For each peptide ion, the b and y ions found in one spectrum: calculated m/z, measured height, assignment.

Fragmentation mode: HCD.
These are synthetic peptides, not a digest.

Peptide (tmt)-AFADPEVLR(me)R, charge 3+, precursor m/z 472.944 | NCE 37
392.245 1000 (y6(2+))
634.340 440 (b4)
175.119 130 (y1)
279.198 130 (y4(2+))
301.207 80 (b1)
448.276 80 (b2)
519.313 80 (b3)
860.435 20 (b6)
343.719 10 (y5(2+))
557.388 10 (y4)
558.812 10 (y9(2+))
783.484 10 (y6)

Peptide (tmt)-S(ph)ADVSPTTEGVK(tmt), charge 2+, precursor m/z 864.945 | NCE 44
376.276 1000 (y1)
532.366 470 (y3)
397.169 200 (b1)
583.233 200 (b3)
475.344 180 (y2)
661.408 150 (y4)
960.556 120 (y7)
762.456 110 (y5)
1047.588 60 (y8)
468.206 50 (b2)
863.504 50 (y6)
682.301 30 (b4)

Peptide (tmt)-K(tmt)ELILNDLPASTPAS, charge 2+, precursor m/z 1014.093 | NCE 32
642.900 1000 (b7(2+))
274.140 670 (y3)
699.442 560 (b8(2+))
1284.793 150 (b7)
783.487 140 (b10(2+))
630.309 130 (y7)
375.187 120 (y4)
747.968 70 (b9(2+))
942.639 70 (b4)
1397.877 60 (b8)
829.555 50 (b3)
1055.723 50 (b5)
587.428 40 (b1)
716.471 40 (b2)
827.003 40 (b11(2+))
177.087 30 (y2)
1169.766 30 (b6)
877.527 20 (b12(2+))
743.393 10 (y8)

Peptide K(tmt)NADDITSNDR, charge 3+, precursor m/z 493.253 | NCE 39
592.269 1000 (y5)
472.308 630 (b2)
773.399 570 (b5)
491.221 380 (y4)
175.119 340 (y1)
705.353 160 (y6)
820.380 160 (y7)
543.345 130 (b3)
658.372 130 (b4)
404.189 80 (y3)
494.269 70 (b7(2+))
935.406 50 (y8)
236.658 40 (b2(2+))
290.146 30 (y2)
272.176 20 (b3(2+))
329.690 20 (b4(2+))

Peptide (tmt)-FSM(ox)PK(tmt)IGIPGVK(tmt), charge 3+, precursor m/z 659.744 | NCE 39
629.418 1000 (y4)
376.276 230 (y1)
683.963 150 (y9(2+))
377.239 90 (b1)
464.271 90 (b2)
618.365 90 (b7(2+))
799.524 90 (y6)
532.366 80 (y3)
674.907 70 (b8(2+))
315.213 50 (y4(2+))
912.608 40 (y7)
742.502 30 (y5)
589.854 20 (b6(2+))
611.306 20 (b3)
800.997 20 (y11(2+))
757.481 10 (y10(2+))

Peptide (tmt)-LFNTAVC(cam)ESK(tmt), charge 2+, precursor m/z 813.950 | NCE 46
343.254 1000 (b1)
604.366 470 (b3)
490.323 380 (b2)
705.413 320 (b4)
376.276 270 (y1)
463.308 270 (y2)
776.450 190 (b5)
752.381 150 (y4)
592.350 90 (y3)
851.449 50 (y5)
875.519 50 (b6)
922.487 30 (y6)
1023.534 10 (y7)
1035.549 10 (b7)
1137.577 10 (y8)

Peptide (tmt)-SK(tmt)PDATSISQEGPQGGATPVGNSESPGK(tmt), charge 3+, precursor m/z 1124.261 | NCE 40
530.350 1000 (y3)
617.382 490 (y4)
443.774 430 (b4(2+))
1004.521 370 (y8)
886.540 360 (b4)
1200.642 350 (y10)
674.460 330 (b2)
573.332 250 (b7(2+))
833.457 190 (y6)
376.276 170 (y1)
1145.657 170 (b7)
673.390 150 (b9(2+))
801.941 150 (b11(2+))
629.874 140 (b8(2+))
830.451 140 (b12(2+))
529.816 120 (b6(2+))
746.425 120 (y5)
737.419 110 (b10(2+))
1058.625 110 (b6)
1258.741 110 (b8)
957.577 90 (b5)
433.297 80 (y2)
947.500 80 (y7)
1345.773 80 (b9)
1103.589 70 (y9)
1301.690 70 (y11)
317.202 50 (b1)
479.292 50 (b5(2+))
1473.831 50 (b10)
1602.874 50 (b11)
600.825 40 (y10(2+))
337.734 30 (b2(2+))
943.007 30 (b14(2+))
1000.028 30 (b16(2+))
1372.727 30 (y12)
1486.770 30 (y14)
1659.895 30 (b12)
878.978 20 (b13(2+))

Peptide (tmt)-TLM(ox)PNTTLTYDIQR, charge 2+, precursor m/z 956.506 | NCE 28
416.262 1000 (y3)
1321.675 740 (y11)
591.337 680 (b3)
444.302 660 (b2)
331.218 510 (b1)
175.119 270 (y1)
1496.750 150 (b11)
795.400 100 (y6)
1009.531 90 (y8)
1117.612 80 (b8)
303.178 60 (y2)
908.484 60 (y7)
1110.579 60 (y9)
802.433 50 (b5)
1004.528 50 (b7)
1468.710 50 (y12)
531.289 40 (y4)
694.352 40 (y5)
661.341 30 (y11(2+))
1224.622 30 (y10)

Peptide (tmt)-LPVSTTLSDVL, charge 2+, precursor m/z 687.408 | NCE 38
828.503 1000 (b6)
539.375 781 (b3)
343.254 719 (b1)
1143.646 688 (b9)
626.407 562 (b4)
727.455 562 (b5)
231.170 219 (y2)
941.587 156 (b7)
440.307 78 (b2)
1028.619 62 (b8)
132.102 47 (y1)